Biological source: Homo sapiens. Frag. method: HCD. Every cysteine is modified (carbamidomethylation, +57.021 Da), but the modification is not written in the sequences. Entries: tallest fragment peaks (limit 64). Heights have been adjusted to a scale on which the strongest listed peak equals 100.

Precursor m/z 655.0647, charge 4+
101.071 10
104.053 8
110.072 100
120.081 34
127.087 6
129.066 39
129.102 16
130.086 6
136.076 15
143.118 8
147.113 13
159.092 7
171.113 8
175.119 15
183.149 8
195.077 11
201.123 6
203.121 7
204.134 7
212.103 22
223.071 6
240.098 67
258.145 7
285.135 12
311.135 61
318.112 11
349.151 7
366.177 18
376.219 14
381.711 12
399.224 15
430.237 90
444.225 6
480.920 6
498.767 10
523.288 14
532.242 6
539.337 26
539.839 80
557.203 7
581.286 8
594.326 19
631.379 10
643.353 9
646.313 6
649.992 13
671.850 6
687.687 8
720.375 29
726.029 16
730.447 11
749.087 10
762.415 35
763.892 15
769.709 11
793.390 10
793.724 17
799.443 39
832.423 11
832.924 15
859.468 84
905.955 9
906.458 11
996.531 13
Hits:
1. [Gln->pyro-Glu]-QQAMDIHFHSPAFQHPPTEFIR (prob. 99%)
PTMs: cyclisation to pyroglutamate on the N-terminus | Precursor error: -1.3 ppm | Matched intensity: 65% | Neutral mass: 2616.230 Da
Fragment ions:
101.071 10 immonium Q
104.053 8 immonium M
110.072 100 immonium H
120.081 34 immonium F
127.087 6 ?
129.066 39 ?
129.102 16 ?
130.086 6 ?
136.076 15 ?
143.118 8 ?
147.113 13 ?
159.092 7 ?
171.113 8 ?
175.119 15 y1
183.149 8 ?
195.077 11 ?
201.123 6 ?
203.121 7 ?
204.134 7 ?
212.103 22 a2
223.071 6 b2-NH3
240.098 67 b2
258.145 7 ?
285.135 12 int(HF)
311.135 61 b3
318.112 11 int(AMD)
349.151 7 ?
366.177 18 int(DIH)
376.219 14 ?
381.711 12 y6++
399.224 15 ?
430.237 90 y7++
444.225 6 int(PAFQ)
480.920 6 ?
498.767 10 y8++
523.288 14 ?
532.242 6 ?
539.337 26 ?
539.839 80 ?
557.203 7 b5
581.286 8 int(PAFQH)
594.326 19 ?
631.379 10 ?
643.353 9 ?
646.313 6 ?
649.992 13 y16+++
671.850 6 y11++
687.687 8 y17+++
720.375 29 y12++
726.029 16 y18+++
730.447 11 ?
749.087 10 ?
762.415 35 y6
763.892 15 y13++
769.709 11 y19+++
793.390 10 y20+++
793.724 17 y20+++ iso1
799.443 39 ?
832.423 11 y14++
832.924 15 y14++ iso1
859.468 84 y7
905.955 9 y15++
906.458 11 y15++ iso1
996.531 13 y8